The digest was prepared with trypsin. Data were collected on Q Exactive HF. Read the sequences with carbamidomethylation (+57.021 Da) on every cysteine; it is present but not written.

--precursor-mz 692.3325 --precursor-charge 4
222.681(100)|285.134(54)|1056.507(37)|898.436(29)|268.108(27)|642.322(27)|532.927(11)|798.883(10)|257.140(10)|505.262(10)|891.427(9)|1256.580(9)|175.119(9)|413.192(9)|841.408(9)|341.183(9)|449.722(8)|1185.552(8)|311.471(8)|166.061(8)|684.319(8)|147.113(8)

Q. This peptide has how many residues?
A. It has 25 residues.

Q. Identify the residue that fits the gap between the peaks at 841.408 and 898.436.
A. They sit 57.028 apart, and that matches glycine (G) (residue mass 57.021).

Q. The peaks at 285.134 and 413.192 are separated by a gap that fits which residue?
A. The step is 128.058; glutamine (Q) has residue mass 128.059 and matches it.

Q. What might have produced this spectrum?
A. FHQDKTDLANPDKAESAGAQHEQTK (prob. 0.99)

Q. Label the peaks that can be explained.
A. [(147.11, "y1"), (257.14, "a2"), (285.13, "b2"), (341.18, "int. PDK"), (413.19, "b3"), (449.72, "y8++"), (505.26, "y4"), (532.93, "y15+++"), (642.32, "y5"), (798.88, "y15++"), (841.41, "y7"), (891.43, "y17++"), (898.44, "y8"), (1056.51, "b9"), (1185.55, "y11"), (1256.58, "y12")]

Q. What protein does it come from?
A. protein-serine/threonine phosphatase (KK1_004722, A0A151TYI5), residues 335 to 359.

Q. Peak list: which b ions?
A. b2, b3 and b9.

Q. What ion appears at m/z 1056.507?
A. Ion: b9. m/z: 1056.507. Corresponds to the first 9 residues (FHQDKTDLA), charge 1+.

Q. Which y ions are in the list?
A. y1, y4, y5, y7, y8, y11, y12, y15 and y17.